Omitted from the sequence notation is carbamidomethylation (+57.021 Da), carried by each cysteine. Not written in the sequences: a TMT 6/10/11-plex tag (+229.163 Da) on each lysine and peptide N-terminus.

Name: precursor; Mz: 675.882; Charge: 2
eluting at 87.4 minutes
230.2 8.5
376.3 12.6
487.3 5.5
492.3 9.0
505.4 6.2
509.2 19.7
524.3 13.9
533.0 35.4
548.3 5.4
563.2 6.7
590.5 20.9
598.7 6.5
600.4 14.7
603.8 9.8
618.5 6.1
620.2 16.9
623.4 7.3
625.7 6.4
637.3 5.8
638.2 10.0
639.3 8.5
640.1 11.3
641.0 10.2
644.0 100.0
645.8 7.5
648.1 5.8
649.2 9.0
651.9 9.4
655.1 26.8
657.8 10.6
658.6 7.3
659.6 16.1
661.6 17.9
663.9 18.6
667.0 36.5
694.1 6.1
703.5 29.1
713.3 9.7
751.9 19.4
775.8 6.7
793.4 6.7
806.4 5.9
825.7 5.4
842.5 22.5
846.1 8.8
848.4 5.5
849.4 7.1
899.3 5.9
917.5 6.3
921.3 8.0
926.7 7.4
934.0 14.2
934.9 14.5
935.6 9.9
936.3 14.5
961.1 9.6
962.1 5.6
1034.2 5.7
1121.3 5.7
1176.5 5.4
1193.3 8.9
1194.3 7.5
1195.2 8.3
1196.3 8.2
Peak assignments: 509.2: y_5, 638.2: y_6 +E, 376.3: y_7^2 +I, 921.3: y_9 +GL, 487.3: b_3 +SLG, 600.4: b_4 +L, 713.3: b_5 +I, 842.5: b_6 +E, 899.3: b_7 +G, 1176.5: b_10 +YGG, 620.2: y_6-H2O, 667.0: precursor-H2O^2
Potential peptides: {"SLGLIEGYGGR": "99%"}
PTMs: only the fixed ones; Formula: C57[13C]4H100N15[15N]O18; Monoisotopic mass: 1349.7506 Da; Backbone bonds with an ion: 7 of 10; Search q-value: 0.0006; From protein: Polypeptide N-acetylgalactosaminyltransferase 17 (GALNT17, Q6IS24); Residues: 84-94; Protein's organism: Homo sapiens; Precursor neutral mass: 1349.749 Da

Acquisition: Biological source: Homo sapiens. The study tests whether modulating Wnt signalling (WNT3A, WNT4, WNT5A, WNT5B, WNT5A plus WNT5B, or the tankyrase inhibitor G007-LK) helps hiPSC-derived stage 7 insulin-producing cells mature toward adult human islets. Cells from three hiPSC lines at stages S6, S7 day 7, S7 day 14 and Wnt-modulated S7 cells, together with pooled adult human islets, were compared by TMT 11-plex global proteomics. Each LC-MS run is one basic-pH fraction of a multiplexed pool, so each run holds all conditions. The peptides come from proteins digested with trypsin. Instrument used: Orbitrap Fusion. Fragmentation used: CID. Fragment m/z values are accurate only to about 0.5.